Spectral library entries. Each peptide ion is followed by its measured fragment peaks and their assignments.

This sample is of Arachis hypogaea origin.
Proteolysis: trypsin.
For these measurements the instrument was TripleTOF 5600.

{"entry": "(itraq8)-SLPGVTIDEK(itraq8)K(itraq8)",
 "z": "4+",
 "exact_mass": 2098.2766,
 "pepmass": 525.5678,
 "peaks": {"110.071": 20, "136.075": 22, "141.096": 27, "143.102": 36, "145.098": 22, "145.111": 17, "147.110": 16, "155.080": 25, "163.095": 13, "163.112": 16, "187.141": 28, "201.181": 100, "203.184": 29, "205.191": 19, "219.193": 61, "221.194": 14, "226.155": [13, "y1^2"], "259.100": 11, "288.201": 18, "304.218": 10, "305.207": 28, "305.209": [46, "cleaved tag"], "323.211": 18, "337.185": 14, "355.189": [12, "internal PGVT"], "362.237": 15, "364.244": [14, "a1"], "373.228": 8, "374.228": 77, "376.239": 10, "388.286": 14, "392.242": [87, "b1"], "404.282": 8, "434.297": [9, "y1-NH3"], "451.309": [61, "y1"], "451.333": 30, "461.302": 8, "475.227": 12, "477.330": [19, "a2"], "478.303": 10, "487.308": [26, "b2-H2O"], "487.330": 9, "504.329": 10, "505.323": [63, "b2"], "519.289": 8, "548.322": 8, "548.359": 9, "564.349": [45, "y4^2"], "579.407": 11, "659.387": [37, "b4"], "659.424": 11, "660.407": 8, "758.462": [17, "b5"], "797.973": [8, "y9^2"], "823.500": 9, "841.520": [8, "b6-H2O"], "859.526": [8, "b6"], "909.511": 10, "936.554": 8, "1012.641": [20, "y3"], "1037.628": 12, "1128.698": 10, "1240.772": [14, "y5"], "1341.814": [24, "y6"]}}
Confidence in the match: high, 99%

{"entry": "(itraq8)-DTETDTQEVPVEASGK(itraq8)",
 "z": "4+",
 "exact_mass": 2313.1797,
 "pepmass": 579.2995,
 "peaks": {"110.072": 48, "136.074": 24, "145.098": 33, "147.109": 21, "159.094": 22, "161.111": 27, "163.095": 33, "163.110": 31, "169.133": 68, "197.132": 24, "201.183": 100, "203.186": 35, "219.193": 27, "221.193": 23, "305.196": 12, "305.212": [31, "cleaved tag"], "310.132": 10, "314.161": 12, "317.159": 15, "322.241": 11, "323.211": 8, "323.226": 27, "326.168": [18, "internal EVP"], "327.188": 8, "342.126": 10, "357.174": [10, "internal QEV"], "359.170": 12, "360.205": 18, "362.233": 11, "374.230": 20, "388.281": 12, "420.234": [73, "b1"], "433.297": [14, "y1-H2O"], "451.320": [59, "y1"], "461.282": 10, "491.290": 14, "497.281": 10, "503.277": [23, "b2-H2O"], "508.320": 14, "508.350": [16, "y2"], "517.293": 12, "521.278": [26, "b2"], "521.301": 12, "533.311": 12, "555.242": 12, "558.264": 10, "572.272": 10, "595.368": [21, "y3"], "622.329": [17, "a3"], "632.380": 12, "643.382": 8, "647.365": 12, "650.324": [35, "b3"], "667.392": 10, "677.422": 10, "703.411": 12, "751.364": [17, "b4"], "760.404": 8, "793.447": 12, "795.446": [26, "y5"], "851.445": 10, "866.391": [35, "b5"], "949.461": [15, "b6-H2O"], "1206.522": [10, "b8-H2O"]}}
Confidence in the match: high, 99%